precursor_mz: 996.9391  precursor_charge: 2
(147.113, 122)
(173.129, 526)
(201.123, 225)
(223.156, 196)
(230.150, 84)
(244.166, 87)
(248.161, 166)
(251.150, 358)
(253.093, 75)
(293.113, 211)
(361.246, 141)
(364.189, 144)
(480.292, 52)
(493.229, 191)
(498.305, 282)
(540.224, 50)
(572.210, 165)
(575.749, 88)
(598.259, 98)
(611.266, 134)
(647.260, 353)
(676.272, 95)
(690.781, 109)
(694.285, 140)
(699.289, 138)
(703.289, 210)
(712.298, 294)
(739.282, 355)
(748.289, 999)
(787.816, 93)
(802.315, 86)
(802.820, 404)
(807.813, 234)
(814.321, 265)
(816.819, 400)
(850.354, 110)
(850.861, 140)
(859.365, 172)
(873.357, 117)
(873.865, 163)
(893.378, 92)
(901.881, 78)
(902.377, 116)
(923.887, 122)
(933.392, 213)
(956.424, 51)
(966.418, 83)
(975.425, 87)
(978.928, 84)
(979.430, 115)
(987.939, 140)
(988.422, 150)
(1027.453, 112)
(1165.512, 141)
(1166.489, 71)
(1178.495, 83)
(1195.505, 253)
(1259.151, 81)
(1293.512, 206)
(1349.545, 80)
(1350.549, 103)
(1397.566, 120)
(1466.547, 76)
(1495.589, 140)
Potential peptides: {"SIYEYYHALDSDHLTK plus a calcium ion in place of two protons (+37.947 Da), site not determined": 0.90}
Measured neutral mass: 1991.864 Da
Labelled peaks: y1 at 147.113 | y2 at 248.161 | y3 at 361.246 | y4 at 498.305 | y8 at 966.418 | b2 at 201.123 | b3 at 364.189 | b4 at 493.229 | b7 at 956.424 | b8 at 1027.453 | b10 at 1293.512 | b10²⁺ at 647.260 | b11²⁺ at 690.781 | b12²⁺ at 748.289 | b13²⁺ at 816.819 | b14²⁺ at 873.357 | b15²⁺ at 923.887 | y2-H2O at 230.150 | y4-H2O at 480.292 | b12-H2O²⁺ at 739.282 | b13-H2O²⁺ at 807.813 | a2 at 173.129 | p-H2O²⁺ at 987.939 | p-NH3²⁺ at 988.422 | internal HL-CO at 223.156 | internal HL at 251.150 | internal DH at 253.093 | internal YE at 293.113 | b14²⁺ M+1 at 873.865

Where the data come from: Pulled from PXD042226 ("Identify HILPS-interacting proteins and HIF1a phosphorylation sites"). This one is from Homo sapiens. The sample: material: in vitro kinase reaction (recombinant GST-HIF1a); treatment: kinase: PLK1 K82R (kinase-dead control). Digestion was done with trypsin. Recorded with HCD fragmentation (instrument: Q Exactive).